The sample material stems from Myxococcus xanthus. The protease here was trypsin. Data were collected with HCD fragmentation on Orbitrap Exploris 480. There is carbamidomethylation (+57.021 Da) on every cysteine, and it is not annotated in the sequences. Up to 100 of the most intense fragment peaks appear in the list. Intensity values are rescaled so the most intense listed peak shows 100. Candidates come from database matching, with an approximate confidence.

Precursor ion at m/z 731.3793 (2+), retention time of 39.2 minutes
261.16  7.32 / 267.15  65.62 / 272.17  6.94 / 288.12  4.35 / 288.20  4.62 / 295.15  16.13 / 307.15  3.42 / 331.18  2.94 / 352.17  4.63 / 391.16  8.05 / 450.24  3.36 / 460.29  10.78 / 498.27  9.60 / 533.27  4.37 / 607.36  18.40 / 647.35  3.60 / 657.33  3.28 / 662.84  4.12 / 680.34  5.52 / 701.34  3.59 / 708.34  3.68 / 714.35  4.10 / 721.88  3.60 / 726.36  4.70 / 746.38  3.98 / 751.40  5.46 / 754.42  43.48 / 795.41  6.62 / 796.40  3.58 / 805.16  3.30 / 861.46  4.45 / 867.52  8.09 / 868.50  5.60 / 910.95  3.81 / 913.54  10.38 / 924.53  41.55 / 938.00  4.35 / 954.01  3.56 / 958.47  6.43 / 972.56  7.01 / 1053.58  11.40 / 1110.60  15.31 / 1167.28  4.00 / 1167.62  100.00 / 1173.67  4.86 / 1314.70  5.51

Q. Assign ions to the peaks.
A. 267.15 = a2, 288.20 = y2, 295.15 = b2, 352.17 = b3, 391.16 = int. FGGE, 460.29 = y4, 607.36 = y5, 680.34 = a7, 708.34 = b7, 754.42 = y6, 867.52 = y7, 924.53 = y8, 1053.58 = y9, 1110.60 = y10, 1167.62 = y11, 1314.70 = y12

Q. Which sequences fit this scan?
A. FFGGEGLFFATLR
Confidence: very high, 99%
Alternatives: nothing close

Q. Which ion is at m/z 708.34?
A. m/z 708.34 corresponds to b7, i.e. the first 7 residues (FFGGEGL), charge 1+.

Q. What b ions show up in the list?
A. b2, b3 and b7.